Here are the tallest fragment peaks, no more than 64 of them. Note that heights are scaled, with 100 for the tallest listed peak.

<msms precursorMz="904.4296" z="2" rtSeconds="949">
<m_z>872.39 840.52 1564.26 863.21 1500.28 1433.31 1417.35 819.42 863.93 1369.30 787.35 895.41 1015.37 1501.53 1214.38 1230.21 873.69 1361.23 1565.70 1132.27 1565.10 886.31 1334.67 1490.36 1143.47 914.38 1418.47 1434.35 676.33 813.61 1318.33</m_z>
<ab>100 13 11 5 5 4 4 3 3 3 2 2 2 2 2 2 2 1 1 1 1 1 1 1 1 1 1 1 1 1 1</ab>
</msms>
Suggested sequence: AVM(+15.99)EMSQTTHSVVM(+15.99)PK
Posterior probability: 70%
Runners-up: AVMEM(+15.99)SQTTHSVVM(+15.99)PK (15%)
Protein's organism: Trichococcus patagoniensis
Peak identities (best match):
  1564.26 b14
  1417.35 b13
  819.42 y14 2+
  895.41 precursor-H2O 2+
  1565.10 b14 isotope
  1418.47 b13 isotope
  1318.33 b12

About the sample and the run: The sample comes from Trichococcus patagoniensis. The proteins had been digested by trypsin. The measurements used LTQ Orbitrap as the mass spectrometer and CID for fragmentation. The fragment scans are low resolution (about ±0.5 m/z).